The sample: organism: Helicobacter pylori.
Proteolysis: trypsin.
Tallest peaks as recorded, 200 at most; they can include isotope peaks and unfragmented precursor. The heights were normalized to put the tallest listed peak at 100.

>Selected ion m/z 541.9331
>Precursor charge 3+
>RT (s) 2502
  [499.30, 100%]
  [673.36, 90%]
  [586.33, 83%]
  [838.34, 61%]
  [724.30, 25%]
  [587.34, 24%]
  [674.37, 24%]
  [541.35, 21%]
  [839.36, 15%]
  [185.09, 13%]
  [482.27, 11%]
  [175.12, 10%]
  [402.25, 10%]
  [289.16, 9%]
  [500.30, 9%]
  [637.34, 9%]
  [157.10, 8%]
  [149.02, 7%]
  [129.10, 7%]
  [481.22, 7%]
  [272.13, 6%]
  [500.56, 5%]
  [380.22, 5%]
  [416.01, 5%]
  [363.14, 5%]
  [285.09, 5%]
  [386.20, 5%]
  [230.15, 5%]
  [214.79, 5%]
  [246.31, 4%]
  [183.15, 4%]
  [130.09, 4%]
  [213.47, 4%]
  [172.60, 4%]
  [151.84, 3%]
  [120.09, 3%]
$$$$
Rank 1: (cam)-ATNHQDNLSSPLNR
Confidence: uncertain
Also possible: ATNH(cam)QDNLSSPLNR (outside chance)
Measured neutral mass: 1622.777 Da
Peak assignments (first sequence):
m/z 175.12: y1
m/z 289.16: y2
m/z 402.25: y3
m/z 499.30: y4
m/z 586.33: y5
m/z 673.36: y6
m/z 481.22: b4
m/z 724.30: b6
m/z 838.34: b7
m/z 272.13: y2-17
m/z 482.27: y4-17
m/z 157.10: int(SP-28)
m/z 185.09: int(SP)
m/z 500.30: y4 isotope
m/z 587.34: y5 isotope
m/z 674.37: y6 isotope